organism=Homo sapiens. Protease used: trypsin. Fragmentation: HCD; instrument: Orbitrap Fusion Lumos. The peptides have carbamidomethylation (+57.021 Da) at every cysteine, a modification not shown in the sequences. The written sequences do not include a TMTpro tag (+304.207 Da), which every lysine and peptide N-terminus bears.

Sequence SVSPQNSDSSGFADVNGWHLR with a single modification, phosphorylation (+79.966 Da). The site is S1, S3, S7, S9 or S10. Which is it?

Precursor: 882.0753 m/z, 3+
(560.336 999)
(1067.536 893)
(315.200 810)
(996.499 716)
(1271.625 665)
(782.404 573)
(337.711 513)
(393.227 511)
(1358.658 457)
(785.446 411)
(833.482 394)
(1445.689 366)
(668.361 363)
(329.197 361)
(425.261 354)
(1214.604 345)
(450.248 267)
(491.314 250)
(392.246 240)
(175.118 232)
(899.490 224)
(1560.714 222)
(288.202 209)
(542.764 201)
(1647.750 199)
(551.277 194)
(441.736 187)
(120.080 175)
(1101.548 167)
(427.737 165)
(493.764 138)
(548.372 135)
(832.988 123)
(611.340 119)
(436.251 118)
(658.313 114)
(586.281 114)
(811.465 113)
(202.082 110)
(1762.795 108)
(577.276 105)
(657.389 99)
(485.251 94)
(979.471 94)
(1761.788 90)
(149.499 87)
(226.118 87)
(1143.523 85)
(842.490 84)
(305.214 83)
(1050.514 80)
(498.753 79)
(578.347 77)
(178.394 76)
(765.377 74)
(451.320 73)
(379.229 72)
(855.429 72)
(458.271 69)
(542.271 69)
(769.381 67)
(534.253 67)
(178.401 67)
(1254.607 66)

What is seen for b1 at 392.246 and b2 at 491.314 fits S3 and does not fit S1. Looking at b3 at 658.313, y15 at 1647.750 and y16 at 1761.788, the match is with S3, not with S7. For y13 at 1445.689, y14 at 1560.714 and y15 at 1647.750, S3 gives a match and placement on S9 gives none. The location is S3: SVS(ph)PQNSDSSGFADVNGWHLR.

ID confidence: 99%
Assigned peaks:
120.080,immonium F
175.118,y1
202.082,int(NS)
226.118,int(PQ)
288.202,y2
305.214,whole tag
392.246,b1
425.261,y3
491.314,b2
498.753,y8++
560.336,b3-H3PO4
611.340,y4
657.389,b4-H3PO4
658.313,b3
668.361,y5
765.377,y6-NH3
782.404,y6
785.446,b5-H3PO4
899.490,b6-H3PO4
996.499,y8
1050.514,y9-NH3
1067.536,y9
1101.548,b8-H3PO4
1214.604,y10
1254.607,y11-NH3
1271.625,y11
1358.658,y12
1445.689,y13
1560.714,y14
1647.750,y15
1761.788,y16
1762.795,y16 13C